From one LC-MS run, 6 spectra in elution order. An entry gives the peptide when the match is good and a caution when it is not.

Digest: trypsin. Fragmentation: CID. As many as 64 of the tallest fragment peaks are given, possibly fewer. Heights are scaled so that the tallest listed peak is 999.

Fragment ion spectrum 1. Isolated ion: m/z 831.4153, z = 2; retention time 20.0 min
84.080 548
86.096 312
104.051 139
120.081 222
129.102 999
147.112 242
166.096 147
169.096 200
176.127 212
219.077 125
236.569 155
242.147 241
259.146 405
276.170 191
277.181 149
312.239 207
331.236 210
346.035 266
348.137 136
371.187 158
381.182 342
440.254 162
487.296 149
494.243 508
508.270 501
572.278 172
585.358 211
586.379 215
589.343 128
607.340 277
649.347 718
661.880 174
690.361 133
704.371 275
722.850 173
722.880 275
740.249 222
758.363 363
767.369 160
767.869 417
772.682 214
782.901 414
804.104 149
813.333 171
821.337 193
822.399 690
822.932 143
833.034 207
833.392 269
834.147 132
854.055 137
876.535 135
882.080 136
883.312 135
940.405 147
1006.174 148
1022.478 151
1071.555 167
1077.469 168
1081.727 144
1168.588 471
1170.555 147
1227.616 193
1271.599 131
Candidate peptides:
- MSFKPVYSDVPIEK, carrying a sodium ion in place of a proton (+21.982 Da) at an undetermined site, fairly high
Fragment assignments: 84.080: imm. K-NH3, 86.096: imm. L/I, 104.051: imm. M, 120.081: imm. F, 129.102: y1-H2O, 147.112: y1, 219.077: b2, 348.137: b3-H2O, 494.243: b4, 508.270: y4, 589.343: y5-H2O, 607.340: y5, 690.361: b6, 704.371: y6-H2O, 758.363: b13++, 822.399: precursor-H2O++, 1071.555: y9, 1168.588: y10

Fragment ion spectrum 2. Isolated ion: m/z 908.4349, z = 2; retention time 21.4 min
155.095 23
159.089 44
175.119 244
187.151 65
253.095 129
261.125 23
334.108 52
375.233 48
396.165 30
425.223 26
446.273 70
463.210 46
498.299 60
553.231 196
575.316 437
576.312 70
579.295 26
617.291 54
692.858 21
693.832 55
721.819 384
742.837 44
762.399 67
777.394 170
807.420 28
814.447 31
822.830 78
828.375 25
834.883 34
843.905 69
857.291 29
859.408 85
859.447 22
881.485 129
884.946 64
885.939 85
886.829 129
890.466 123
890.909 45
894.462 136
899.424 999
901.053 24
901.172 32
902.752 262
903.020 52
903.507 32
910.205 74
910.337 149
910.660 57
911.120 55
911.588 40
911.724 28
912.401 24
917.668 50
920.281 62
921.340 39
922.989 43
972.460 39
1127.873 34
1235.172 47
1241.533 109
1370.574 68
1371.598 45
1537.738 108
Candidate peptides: unknown

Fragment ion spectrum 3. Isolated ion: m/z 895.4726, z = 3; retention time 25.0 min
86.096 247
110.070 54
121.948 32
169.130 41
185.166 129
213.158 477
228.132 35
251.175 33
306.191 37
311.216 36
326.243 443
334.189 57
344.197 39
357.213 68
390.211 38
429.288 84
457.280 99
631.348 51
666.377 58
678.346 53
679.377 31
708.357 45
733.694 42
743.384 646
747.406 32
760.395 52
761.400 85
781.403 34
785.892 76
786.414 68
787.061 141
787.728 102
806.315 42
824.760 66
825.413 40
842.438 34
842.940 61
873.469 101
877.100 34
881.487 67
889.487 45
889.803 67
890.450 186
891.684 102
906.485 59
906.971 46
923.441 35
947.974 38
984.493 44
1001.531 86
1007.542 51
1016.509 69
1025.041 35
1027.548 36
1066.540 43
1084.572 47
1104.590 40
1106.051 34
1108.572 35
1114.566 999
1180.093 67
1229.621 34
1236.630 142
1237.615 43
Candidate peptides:
- IVLMPVHTDADIDKIQLEIQAGSR with a sodium ion in place of a proton (+21.982 Da) (unlocalised), fairly high
Fragment assignments: 86.096: imm. L/I, 110.070: imm. H, 185.166: a2, 213.158: b2, 326.243: b3, 334.189: internal-PVH, 344.197: internal-VLM, 357.213: internal-IDK, 390.211: y4, 429.288: a4, 457.280: b4, 631.348: y6, 679.377: y12++, 760.395: y7, 785.892: b14++, 787.061: y21+++, 824.760: y22+++, 842.438: b15++, 842.940: b15++ isotope, 873.469: y8, 889.487: precursor-H2O+++, 889.803: precursor-NH3+++, 906.485: b16++, 947.974: y17++, 984.493: y9-NH3, 1001.531: y9, 1016.509: y18++, 1027.548: b18++, 1106.051: y20-NH3++, 1114.566: y20++, 1180.093: y21++, 1236.630: y22++

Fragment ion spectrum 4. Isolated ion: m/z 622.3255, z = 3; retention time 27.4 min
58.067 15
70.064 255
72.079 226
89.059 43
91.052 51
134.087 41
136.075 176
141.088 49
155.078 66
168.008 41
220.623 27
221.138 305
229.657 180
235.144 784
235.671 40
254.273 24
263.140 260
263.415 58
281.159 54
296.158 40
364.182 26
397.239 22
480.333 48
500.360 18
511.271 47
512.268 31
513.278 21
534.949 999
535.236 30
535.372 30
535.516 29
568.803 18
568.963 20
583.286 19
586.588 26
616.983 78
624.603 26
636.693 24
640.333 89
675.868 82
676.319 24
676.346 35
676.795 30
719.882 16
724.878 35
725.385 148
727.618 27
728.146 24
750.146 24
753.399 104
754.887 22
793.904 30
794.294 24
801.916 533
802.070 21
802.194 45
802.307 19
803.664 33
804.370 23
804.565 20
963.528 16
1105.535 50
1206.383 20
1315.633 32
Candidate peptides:
- YVPGVALVLGFSEAHQR and a sodium ion in place of a proton (+21.982 Da), position not fixed by the fragments, very low
Fragment assignments: 70.064: imm. P, 72.079: imm. V, 136.075: imm. Y, 220.623: y3++, 235.144: a2, 263.140: b2, 511.271: y4, 534.949: y15+++, 583.286: y10++, 724.878: y13++, 753.399: y14++, 801.916: y15++

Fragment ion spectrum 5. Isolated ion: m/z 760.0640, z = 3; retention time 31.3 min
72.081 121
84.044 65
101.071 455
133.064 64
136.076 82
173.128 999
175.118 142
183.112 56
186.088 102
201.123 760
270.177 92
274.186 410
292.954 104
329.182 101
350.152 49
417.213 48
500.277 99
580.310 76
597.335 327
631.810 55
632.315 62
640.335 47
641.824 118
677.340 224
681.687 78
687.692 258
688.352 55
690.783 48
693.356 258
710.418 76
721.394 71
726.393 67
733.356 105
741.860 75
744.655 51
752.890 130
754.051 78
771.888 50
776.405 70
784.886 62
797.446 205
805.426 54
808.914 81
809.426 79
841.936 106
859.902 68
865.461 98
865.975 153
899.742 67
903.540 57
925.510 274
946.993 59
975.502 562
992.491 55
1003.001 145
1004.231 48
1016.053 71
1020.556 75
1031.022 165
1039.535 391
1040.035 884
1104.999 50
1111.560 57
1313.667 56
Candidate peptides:
- TVQGYLIQILADQSLPPEVR with a calcium ion in place of two protons (+37.947 Da); the site is not settled, fairly high
Fragment assignments: 72.081: imm. V, 84.044: imm. E-H2O, 101.071: imm. Q, 136.076: imm. Y, 173.128: a2, 175.118: y1, 183.112: b2-H2O, 186.088: internal-QG, 201.123: b2, 274.186: y2, 329.182: b3, 500.277: y4, 580.310: y5-NH3, 597.335: y5, 631.810: y11++, 632.315: y11++ isotope, 688.352: y12++, 693.356: y18+++, 710.418: y6, 754.051: precursor-H2O+++, 797.446: y7, 808.914: y14++, 865.461: y15++, 925.510: y8, 946.993: y16++, 975.502: y17++, 1031.022: y18-NH3++, 1039.535: y18++, 1040.035: y18++ isotope

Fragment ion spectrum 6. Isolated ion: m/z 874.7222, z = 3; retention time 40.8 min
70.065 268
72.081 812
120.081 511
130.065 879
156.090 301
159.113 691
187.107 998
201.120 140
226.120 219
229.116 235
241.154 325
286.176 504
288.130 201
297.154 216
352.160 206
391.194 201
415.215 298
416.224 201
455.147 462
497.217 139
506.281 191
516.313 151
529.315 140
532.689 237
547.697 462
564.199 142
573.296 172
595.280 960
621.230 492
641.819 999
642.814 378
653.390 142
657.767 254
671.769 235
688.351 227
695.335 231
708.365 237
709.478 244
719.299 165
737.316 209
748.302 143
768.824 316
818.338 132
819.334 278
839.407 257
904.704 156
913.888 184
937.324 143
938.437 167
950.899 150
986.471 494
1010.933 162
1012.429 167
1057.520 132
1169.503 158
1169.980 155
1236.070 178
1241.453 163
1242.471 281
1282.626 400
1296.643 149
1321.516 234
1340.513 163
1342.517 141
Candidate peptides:
- SVVEW(+15.99)FYEFVPGAAFMLGFSER, carrying a calcium ion in place of two protons (+37.947 Da) at an undetermined site, very low
Fragment assignments: 70.065: imm. P, 72.081: imm. V, 120.081: imm. F, 159.113: a2, 187.107: b2, 226.120: internal-PGA, 229.116: internal-VE, 286.176: b3, 297.154: internal-PGAA, 391.194: y3, 415.215: b4, 595.280: y5, 641.819: y12++, 708.365: y6, 839.407: y7, 986.471: y8, 1057.520: y9, 1282.626: y12